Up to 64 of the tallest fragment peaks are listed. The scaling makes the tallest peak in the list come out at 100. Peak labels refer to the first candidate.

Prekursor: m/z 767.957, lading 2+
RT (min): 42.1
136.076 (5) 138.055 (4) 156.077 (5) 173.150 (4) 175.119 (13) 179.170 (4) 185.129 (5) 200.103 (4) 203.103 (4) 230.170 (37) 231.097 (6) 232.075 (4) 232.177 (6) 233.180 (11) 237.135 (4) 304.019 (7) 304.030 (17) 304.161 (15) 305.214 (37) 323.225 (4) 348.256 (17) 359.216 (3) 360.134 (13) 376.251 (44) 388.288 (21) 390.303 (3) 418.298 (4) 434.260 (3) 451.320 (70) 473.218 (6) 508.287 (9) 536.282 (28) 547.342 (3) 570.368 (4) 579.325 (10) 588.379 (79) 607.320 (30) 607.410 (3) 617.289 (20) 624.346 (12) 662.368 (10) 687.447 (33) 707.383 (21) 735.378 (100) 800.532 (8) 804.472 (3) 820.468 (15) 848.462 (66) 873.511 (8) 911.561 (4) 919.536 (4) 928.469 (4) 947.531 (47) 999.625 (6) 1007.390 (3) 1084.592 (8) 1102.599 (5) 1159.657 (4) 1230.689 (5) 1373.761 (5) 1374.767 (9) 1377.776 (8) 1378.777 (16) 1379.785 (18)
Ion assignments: 200.103 is int(AQ), 232.075 is int(C(cam)A), 237.135 is int(VH), 305.214 is cleaved tag, 348.256 is a1, 360.134 is int(C(cam)AQ), 376.251 is b1, 451.320 is y1, 473.218 is int(C(cam)AQI), 508.287 is a2, 536.282 is b2, 570.368 is y2-H2O, 579.325 is a3, 588.379 is y2, 607.320 is b3, 687.447 is y3, 707.383 is a4, 735.378 is b4, 800.532 is y4, 820.468 is a5, 848.462 is b5, 911.561 is y5-NH3, 919.536 is a6, 947.531 is b6, 999.625 is y6, 1084.592 is b7, 1159.657 is y7
Possible sequences:
  (tmtpro)-AC(cam)AQIVHK(tmtpro) (prob. 99%)
Modified residues: a TMTpro tag on the N-terminus, carbamidomethylation on C2 and a TMTpro tag on K8
Calculated monoisotopic mass: 1533.8947 Da
Cleavages seen: 7 of 7
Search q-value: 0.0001
Protein: Cystathionine gamma-lyase (Cth, P18757)
Protein positions: 170-177
Species: Rattus norvegicus
Order taken from the database: none

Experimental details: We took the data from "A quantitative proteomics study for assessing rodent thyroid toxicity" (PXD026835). Derived from Rattus norvegicus. Recorded for this sample: strain: Wistar (RjHan:WI), male; material: liver; fraction: 2. The sample was digested using trypsin. Which instrument and fragmentation? Q Exactive HF and HCD.